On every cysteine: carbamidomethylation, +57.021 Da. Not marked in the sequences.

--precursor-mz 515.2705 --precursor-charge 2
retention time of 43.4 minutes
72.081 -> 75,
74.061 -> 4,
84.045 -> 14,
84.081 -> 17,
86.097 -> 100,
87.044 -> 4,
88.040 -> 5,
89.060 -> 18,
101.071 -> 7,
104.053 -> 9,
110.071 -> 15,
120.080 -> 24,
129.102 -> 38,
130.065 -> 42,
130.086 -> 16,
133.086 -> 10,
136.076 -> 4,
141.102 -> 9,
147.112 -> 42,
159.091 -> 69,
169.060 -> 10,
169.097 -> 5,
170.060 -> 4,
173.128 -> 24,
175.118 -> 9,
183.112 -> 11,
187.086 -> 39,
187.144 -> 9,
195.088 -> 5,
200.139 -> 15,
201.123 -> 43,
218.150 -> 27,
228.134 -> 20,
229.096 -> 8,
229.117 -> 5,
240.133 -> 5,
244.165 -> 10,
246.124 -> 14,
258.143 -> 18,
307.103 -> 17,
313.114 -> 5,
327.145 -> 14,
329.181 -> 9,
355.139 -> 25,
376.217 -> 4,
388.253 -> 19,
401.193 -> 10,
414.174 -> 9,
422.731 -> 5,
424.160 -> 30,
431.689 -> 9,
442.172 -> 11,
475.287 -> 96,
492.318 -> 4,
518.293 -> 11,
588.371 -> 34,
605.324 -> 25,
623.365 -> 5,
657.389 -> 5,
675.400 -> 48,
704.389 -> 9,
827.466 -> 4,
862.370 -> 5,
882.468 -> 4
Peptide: [Gln->pyro-Glu]-QGWSLSGLAK
Certainty: high, 99%
Modified residues: cyclisation to pyroglutamate on the N-terminus | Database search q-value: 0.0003 | Source protein: Uncharacterized protein (NEZAVI_LOCUS7254, A0A9P0H8W5) | Neutral mass: 1028.526 Da
Fragment annotation:
72.081 -> 75 [unknown],
74.061 -> 4 [unknown],
84.045 -> 14 [a(1)],
84.081 -> 17 [Imm-K-NH3],
86.097 -> 100 [Imm-L/I],
87.044 -> 4 [unknown],
88.040 -> 5 [unknown],
89.060 -> 18 [unknown],
101.071 -> 7 [Imm-Q],
104.053 -> 9 [unknown],
110.071 -> 15 [unknown],
120.080 -> 24 [unknown],
129.102 -> 38 [y(1)-H2O],
130.065 -> 42 [unknown],
130.086 -> 16 [y(1)-NH3],
133.086 -> 10 [unknown],
136.076 -> 4 [unknown],
141.102 -> 9 [unknown],
147.112 -> 42 [y(1)],
159.091 -> 69 [Imm-W],
169.060 -> 10 [b(2)],
169.097 -> 5 [unknown],
170.060 -> 4 [unknown],
173.128 -> 24 [unknown],
175.118 -> 9 [unknown],
183.112 -> 11 [unknown],
187.086 -> 39 [unknown],
187.144 -> 9 [unknown],
195.088 -> 5 [unknown],
200.139 -> 15 [y(2)-H2O],
201.123 -> 43 [y(2)-NH3],
218.150 -> 27 [y(2)],
228.134 -> 20 [unknown],
229.096 -> 8 [unknown],
229.117 -> 5 [unknown],
240.133 -> 5 [int(LSG-H2O)],
244.165 -> 10 [unknown],
246.124 -> 14 [unknown],
258.143 -> 18 [int(LSG)],
307.103 -> 17 [unknown],
313.114 -> 5 [unknown],
327.145 -> 14 [a(3)],
329.181 -> 9 [int(SGLA)],
355.139 -> 25 [b(3)],
376.217 -> 4 [unknown],
388.253 -> 19 [y(4)],
401.193 -> 10 [unknown],
414.174 -> 9 [a(4)],
422.731 -> 5 [y(8)-NH3++],
424.160 -> 30 [b(4)-H2O],
431.689 -> 9 [unknown],
442.172 -> 11 [b(4)],
475.287 -> 96 [y(5)],
492.318 -> 4 [unknown],
518.293 -> 11 [unknown],
588.371 -> 34 [y(6)],
605.324 -> 25 [unknown],
623.365 -> 5 [unknown],
657.389 -> 5 [y(7)-H2O],
675.400 -> 48 [y(7)],
704.389 -> 9 [unknown],
827.466 -> 4 [unknown],
862.370 -> 5 [unknown],
882.468 -> 4 [unknown]

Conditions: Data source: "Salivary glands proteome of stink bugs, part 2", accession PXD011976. The sample was obtained from Nezara viridula. The sample: material: salivary glands; sex and stage: mature female; extract: soluble protein extract, trypsin digest. Enzyme used for proteolysis: trypsin. Measurements were performed with Q Exactive Plus as the instrument.